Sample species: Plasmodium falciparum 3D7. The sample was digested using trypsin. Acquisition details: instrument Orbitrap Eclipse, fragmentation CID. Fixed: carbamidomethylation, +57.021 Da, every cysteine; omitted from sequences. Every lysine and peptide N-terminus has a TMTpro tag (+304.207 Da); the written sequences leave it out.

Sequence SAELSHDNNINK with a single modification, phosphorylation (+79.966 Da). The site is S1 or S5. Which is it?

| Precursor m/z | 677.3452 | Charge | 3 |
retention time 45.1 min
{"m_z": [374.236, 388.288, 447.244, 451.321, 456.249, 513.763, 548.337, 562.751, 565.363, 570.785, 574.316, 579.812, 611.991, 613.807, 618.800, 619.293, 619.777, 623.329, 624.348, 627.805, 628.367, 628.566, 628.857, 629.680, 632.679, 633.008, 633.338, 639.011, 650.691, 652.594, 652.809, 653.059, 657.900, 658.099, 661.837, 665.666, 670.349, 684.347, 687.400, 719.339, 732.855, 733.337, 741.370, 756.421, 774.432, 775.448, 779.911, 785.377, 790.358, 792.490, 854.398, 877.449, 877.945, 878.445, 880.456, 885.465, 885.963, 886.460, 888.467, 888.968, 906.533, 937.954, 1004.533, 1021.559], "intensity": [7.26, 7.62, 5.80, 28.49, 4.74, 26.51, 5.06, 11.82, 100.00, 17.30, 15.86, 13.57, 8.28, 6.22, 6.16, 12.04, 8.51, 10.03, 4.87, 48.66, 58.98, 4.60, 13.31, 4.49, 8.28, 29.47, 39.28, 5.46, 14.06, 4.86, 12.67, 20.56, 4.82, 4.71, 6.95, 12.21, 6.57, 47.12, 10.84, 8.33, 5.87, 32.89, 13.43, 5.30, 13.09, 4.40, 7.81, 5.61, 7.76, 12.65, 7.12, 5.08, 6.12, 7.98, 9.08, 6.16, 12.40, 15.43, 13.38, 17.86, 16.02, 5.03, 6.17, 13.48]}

The position is S1, as in S(+79.97)AELSHDNNINK. Modification at S1 explains y8^2 at 623.329, y11^2 at 779.911 and b4 at 785.377; modification at S5 does not.

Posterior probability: 99%
Ions assigned:
| m/z | ion |
|---|---|
| 451.321 | y1 |
| 456.249 | b6-H3PO4^2 |
| 513.763 | b7-H3PO4^2 |
| 548.337 | y2-NH3 |
| 562.751 | b7^2 |
| 565.363 | y2 |
| 570.785 | b8-H3PO4^2 |
| 574.316 | b3-H3PO4 |
| 579.812 | y7^2 |
| 619.777 | b8^2 |
| 623.329 | y8^2 |
| 627.805 | b9-H3PO4^2 |
| 684.347 | b10-H3PO4^2 |
| 687.400 | b4-H3PO4 |
| 733.337 | b10^2 |
| 741.370 | b11-H3PO4^2 |
| 774.432 | b5-H3PO4 |
| 779.911 | y11^2 |
| 785.377 | b4 |
| 790.358 | b11^2 |
| 792.490 | y4 |
| 854.398 | b5-H2O |
| 906.533 | y5 |
| 1004.533 | y6-NH3 |
| 1021.559 | y6 |